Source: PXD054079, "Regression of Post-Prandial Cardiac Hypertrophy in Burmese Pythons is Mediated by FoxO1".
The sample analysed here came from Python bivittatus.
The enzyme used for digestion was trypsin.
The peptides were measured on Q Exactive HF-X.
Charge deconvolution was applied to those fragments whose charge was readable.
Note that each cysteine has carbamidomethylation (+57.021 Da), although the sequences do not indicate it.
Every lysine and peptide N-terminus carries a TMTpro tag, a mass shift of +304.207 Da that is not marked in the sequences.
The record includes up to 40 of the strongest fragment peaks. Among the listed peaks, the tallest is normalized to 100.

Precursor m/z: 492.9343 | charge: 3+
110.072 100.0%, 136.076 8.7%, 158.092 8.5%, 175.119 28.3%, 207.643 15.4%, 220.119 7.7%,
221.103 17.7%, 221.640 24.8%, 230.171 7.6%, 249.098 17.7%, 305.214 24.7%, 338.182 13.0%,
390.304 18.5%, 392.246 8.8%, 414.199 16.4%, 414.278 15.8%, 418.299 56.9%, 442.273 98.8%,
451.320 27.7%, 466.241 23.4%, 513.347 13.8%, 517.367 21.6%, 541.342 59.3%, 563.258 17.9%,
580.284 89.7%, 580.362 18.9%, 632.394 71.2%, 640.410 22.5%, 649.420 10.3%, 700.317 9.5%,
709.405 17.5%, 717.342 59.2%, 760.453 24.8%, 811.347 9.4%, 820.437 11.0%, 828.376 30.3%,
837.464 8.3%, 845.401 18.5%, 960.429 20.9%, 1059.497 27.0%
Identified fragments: 175.119 [y1 +R] | 338.182 [y2 +Y] | 466.241 [y3 +Q] | 580.284 [y4 +N] | 717.342 [y5 +H] | 845.401 [y6 +Q] | 960.429 [y7 +D] | 1059.497 [y8 +V] | 418.299 [b1 +I] | 517.367 [b2 +V] | 632.394 [b3 +D] | 760.453 [b4 +Q] | 158.092 [y1-17] | 563.258 [y4-17] | 700.317 [y5-17] | 828.376 [y6-17] | 390.304 [a1] | 110.072 [immonium H] | 136.076 [immonium Y] | 305.214 [tag ion]
Assignment: IVDQHNQYR (99%)
Modifications: only the fixed ones; Chemical formula: C58[13C]7H102N18[15N]2O19; Precursor error: +0.3 ppm; Explained intensity: 61%; Bonds covered: 8 of 8; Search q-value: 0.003; Protein match: Peptidase inhibitor 16 (PI16, A0A9F2NPS4); Protein positions: 35-43; Protein's organism: Python bivittatus; Observed mass: 1475.781 Da; Residues the ladder does not order: none